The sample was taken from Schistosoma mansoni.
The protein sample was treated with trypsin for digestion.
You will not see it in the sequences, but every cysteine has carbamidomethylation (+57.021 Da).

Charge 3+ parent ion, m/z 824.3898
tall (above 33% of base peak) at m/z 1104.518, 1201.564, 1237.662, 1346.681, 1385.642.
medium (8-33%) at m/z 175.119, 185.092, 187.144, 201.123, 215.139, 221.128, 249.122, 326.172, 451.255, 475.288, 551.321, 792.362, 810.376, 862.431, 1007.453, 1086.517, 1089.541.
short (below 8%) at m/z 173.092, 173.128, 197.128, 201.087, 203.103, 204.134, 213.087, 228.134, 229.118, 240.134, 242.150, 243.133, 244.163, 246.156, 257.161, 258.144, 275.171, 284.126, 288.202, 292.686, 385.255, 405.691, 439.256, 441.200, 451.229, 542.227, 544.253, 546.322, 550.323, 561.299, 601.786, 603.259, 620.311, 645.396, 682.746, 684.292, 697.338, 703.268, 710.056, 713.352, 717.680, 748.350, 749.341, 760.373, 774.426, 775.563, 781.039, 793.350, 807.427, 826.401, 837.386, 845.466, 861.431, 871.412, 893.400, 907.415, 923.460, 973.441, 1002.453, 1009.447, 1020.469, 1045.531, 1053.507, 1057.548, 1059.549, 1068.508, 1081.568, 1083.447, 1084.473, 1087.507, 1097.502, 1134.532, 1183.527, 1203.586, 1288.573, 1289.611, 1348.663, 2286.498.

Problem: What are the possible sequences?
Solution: HKETGEQIYPSPPNTCAGVETR (confidence 0.99)

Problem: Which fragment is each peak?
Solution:
175.119	y1+
561.299	y5+
792.362	y7+
893.400	y8+
1007.453	y9+
1104.518	y10+
1201.564	y11+
1288.573	y12+
1385.642	y13+
810.376	b7+
405.691	b7++
923.460	b8+
1086.517	b9+
544.253	y10-NH3++
793.350	b7-NH3+
1068.508	b9-H2O+
228.134	internal AGV

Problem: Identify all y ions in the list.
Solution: y1, y5, y7, y8, y9, y10, y11, y12 and y13.

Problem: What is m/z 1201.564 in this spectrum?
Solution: The signal at m/z 1201.564 corresponds to y11+, namely the last 11 residues (PPNTCAGVETR), charge 1+.

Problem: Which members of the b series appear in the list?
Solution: b7, b8 and b9.